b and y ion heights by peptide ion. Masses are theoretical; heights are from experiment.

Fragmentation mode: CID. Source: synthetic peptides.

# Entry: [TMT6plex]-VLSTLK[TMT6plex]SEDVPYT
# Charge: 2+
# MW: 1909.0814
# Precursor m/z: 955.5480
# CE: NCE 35
1581.857 (1) y_12
1530.914 (9) b_10
1468.773 (1) y_11
1431.846 (5) b_9
1167.609 (2) y_8
1100.744 (2) b_6
896.019 (26) b_12^2
814.487 (7) b_11^2
791.432 (2) y_12^2
765.961 (58) b_10^2
743.486 (3) b_5
716.427 (100) b_9^2
658.913 (4) b_8^2
630.402 (1) b_4
594.277 (2) y_5
550.876 (3) b_6^2
529.355 (1) b_3
442.323 (2) b_2
380.182 (2) y_3
329.239 (2) b_1

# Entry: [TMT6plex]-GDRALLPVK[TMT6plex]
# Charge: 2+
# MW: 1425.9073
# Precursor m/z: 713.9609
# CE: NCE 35
1140.730 (3) y_8
1051.646 (29) b_8
1025.703 (16) y_7
952.578 (2) b_7
869.602 (19) y_6
855.525 (45) b_6
798.565 (12) y_5
742.441 (15) b_5
685.481 (44) y_4
629.357 (9) b_4
572.397 (73) y_3
570.869 (11) y_8^2
558.320 (14) b_3
526.327 (7) b_8^2
513.355 (100) y_7^2
476.793 (5) b_7^2
475.344 (4) y_2
402.219 (15) b_2
376.276 (49) y_1
371.724 (1) b_5^2

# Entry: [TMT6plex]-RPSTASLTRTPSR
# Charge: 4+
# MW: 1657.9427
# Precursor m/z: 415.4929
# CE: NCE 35
637.347 (17) y_12^2
600.357 (3) b_9^2
588.820 (6) y_11^2
570.356 (9) b_3
545.304 (31) y_10^2
522.306 (23) b_8^2
495.618 (54) b_12^3
494.780 (37) y_9^2
483.324 (6) b_2
471.782 (34) b_7^2
466.607 (11) b_11^3
460.251 (40) y_4
459.262 (46) y_8^2
434.256 (17) b_10^3
425.233 (20) y_12^3
400.573 (100) b_9^3
392.883 (6) y_11^3
386.271 (17) b_1
371.724 (9) b_5^2
359.204 (49) y_3
336.206 (9) b_4^2
285.682 (3) b_3^2
262.151 (6) y_2
242.166 (6) b_2^2
230.629 (6) y_4^2
193.639 (9) b_1^2
180.106 (6) y_3^2
175.119 (17) y_1

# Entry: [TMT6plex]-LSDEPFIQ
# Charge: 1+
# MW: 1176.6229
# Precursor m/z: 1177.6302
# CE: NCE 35
1031.561 (100) b_7
918.477 (37) b_6
771.409 (3) b_5
674.356 (57) b_4
545.313 (57) b_3
504.282 (3) y_4
430.286 (4) b_2
343.254 (2) b_1

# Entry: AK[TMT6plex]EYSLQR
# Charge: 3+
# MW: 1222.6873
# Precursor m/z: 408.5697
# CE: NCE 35
808.440 (1) b_5
795.400 (2) y_6
721.408 (3) b_4
666.357 (26) y_5
576.832 (6) y_7^2
558.345 (54) b_3
525.295 (50) b_7^2
503.294 (100) y_4
461.266 (32) b_6^2
429.302 (70) b_2
416.262 (30) y_3
404.724 (2) b_5^2
398.203 (67) y_6^2
361.208 (59) b_4^2
333.682 (26) y_5^2
303.178 (30) y_2
279.676 (21) b_3^2
252.150 (5) y_4^2
215.155 (14) b_2^2
208.634 (4) y_3^2
175.119 (80) y_1
152.092 (2) y_2^2

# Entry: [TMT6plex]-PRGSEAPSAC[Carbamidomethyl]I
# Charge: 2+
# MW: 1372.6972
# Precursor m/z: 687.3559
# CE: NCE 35
1242.610 (2) b_10
1082.579 (50) b_9
1047.489 (2) y_10
1011.542 (14) b_8
924.510 (2) b_7
891.388 (1) y_9
827.457 (80) b_6
756.420 (41) b_5
747.334 (1) y_7
627.378 (11) b_4
621.809 (100) b_10^2
618.292 (20) y_6
547.254 (47) y_5
541.793 (49) b_9^2
540.346 (3) b_3
524.248 (1) y_10^2
506.275 (32) b_8^2
483.324 (5) b_2
462.759 (10) b_7^2
450.202 (2) y_4
414.232 (11) b_6^2
378.714 (5) b_5^2
363.170 (5) y_3
327.223 (2) b_1
292.133 (23) y_2

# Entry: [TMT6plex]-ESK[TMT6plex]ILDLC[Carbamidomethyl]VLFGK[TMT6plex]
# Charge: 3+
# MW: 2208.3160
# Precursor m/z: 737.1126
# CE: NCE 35
1293.744 (1) y_9
1257.782 (2) b_7
1180.660 (4) y_8
1144.698 (3) b_6
1065.633 (27) y_7
1029.671 (2) b_5
952.549 (8) y_6
926.063 (6) y_12^2
917.531 (5) b_12^2
916.587 (1) b_4
889.020 (15) b_11^2
882.547 (1) y_11^2
815.486 (77) b_10^2
792.518 (13) y_5
758.944 (37) b_9^2
709.410 (41) b_8^2
693.450 (34) y_4
629.395 (20) b_7^2
580.366 (46) y_3
572.853 (100) b_6^2
515.339 (11) b_5^2
458.797 (7) b_4^2
446.245 (2) b_2
433.297 (28) y_2
402.255 (3) b_3^2
376.276 (5) y_1
359.213 (2) b_1

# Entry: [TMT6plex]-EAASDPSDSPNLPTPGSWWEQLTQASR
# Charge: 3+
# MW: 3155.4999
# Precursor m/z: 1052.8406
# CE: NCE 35
1856.929 (1) y_16
1743.845 (23) y_15
1646.792 (3) y_14
1611.770 (30) b_14
1545.745 (21) y_13
1510.722 (2) b_13
1448.692 (13) y_12
1413.670 (66) b_12
1399.654 (7) y_26^2
1391.670 (10) y_11
1328.617 (4) y_24^2
1304.638 (6) y_10
1300.585 (17) b_11
1285.101 (7) y_23^2
1227.588 (21) y_22^2
1186.542 (6) b_10
1179.062 (8) y_21^2
1135.545 (6) y_20^2
1118.559 (13) y_9
1089.490 (49) b_9
1078.032 (23) y_19^2
1034.516 (100) y_18^2
1002.458 (40) b_8
985.990 (7) y_17^2
932.480 (12) y_8
928.968 (25) y_16^2
887.431 (12) b_7
872.426 (50) y_15^2
823.900 (5) y_14^2
803.437 (13) y_7
800.399 (12) b_6
773.376 (95) y_13^2
703.346 (42) b_5
696.339 (1) y_11^2
675.378 (10) y_6
652.823 (3) y_10^2
588.319 (7) b_4
562.294 (21) y_5
559.783 (5) y_9^2
501.287 (2) b_3
466.743 (1) y_8^2
461.247 (5) y_4
430.250 (1) b_2
402.222 (1) y_7^2
359.213 (2) b_1
333.188 (7) y_3

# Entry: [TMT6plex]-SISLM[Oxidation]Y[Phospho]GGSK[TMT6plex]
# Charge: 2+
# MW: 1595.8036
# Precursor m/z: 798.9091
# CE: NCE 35
1280.616 (23) y_9
1221.542 (6) b_9
1167.532 (97) y_8
1134.510 (10) b_8
1080.500 (29) y_7
1077.489 (11) b_7
1020.467 (14) b_6
967.416 (42) y_6
820.380 (27) y_5
777.438 (33) b_5
640.812 (3) y_9^2
630.402 (50) b_4
584.270 (14) y_8^2
577.351 (44) y_4
520.329 (19) y_3
517.318 (53) b_3
484.212 (4) y_6^2
463.308 (25) y_2
430.286 (100) b_2
376.276 (38) y_1
317.202 (52) b_1

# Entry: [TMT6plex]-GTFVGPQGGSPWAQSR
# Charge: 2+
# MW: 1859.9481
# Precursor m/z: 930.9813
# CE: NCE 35
1686.844 (6) b_15
1599.812 (2) b_14
1574.771 (4) y_15
1473.723 (9) y_14
1471.753 (6) b_13
1400.716 (6) b_12
1326.655 (24) y_13
1227.587 (100) y_12
1170.565 (39) y_11
1117.584 (30) b_10
1073.512 (4) y_10
1030.552 (9) b_9
973.530 (7) b_8
945.454 (19) y_9
916.509 (19) b_7
888.432 (15) y_8
831.411 (6) y_7
744.379 (28) y_6
691.398 (31) b_5
663.831 (4) y_13^2
647.326 (4) y_5
634.376 (52) b_4
614.297 (2) y_12^2
535.308 (48) b_3
461.247 (4) y_4
390.210 (2) y_3
388.239 (15) b_2
287.192 (4) b_1

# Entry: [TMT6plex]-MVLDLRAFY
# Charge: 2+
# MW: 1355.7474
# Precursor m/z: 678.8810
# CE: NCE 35
996.551 (5) y_8
897.483 (3) y_7
801.474 (2) b_5
784.399 (2) y_6
688.390 (100) b_4
669.372 (93) y_5
588.344 (21) b_8^2
573.363 (9) b_3
556.288 (2) y_4
514.810 (3) b_7^2
498.779 (3) y_8^2
479.291 (8) b_6^2
460.279 (9) b_2
400.187 (1) y_3
361.211 (7) b_1
329.150 (2) y_2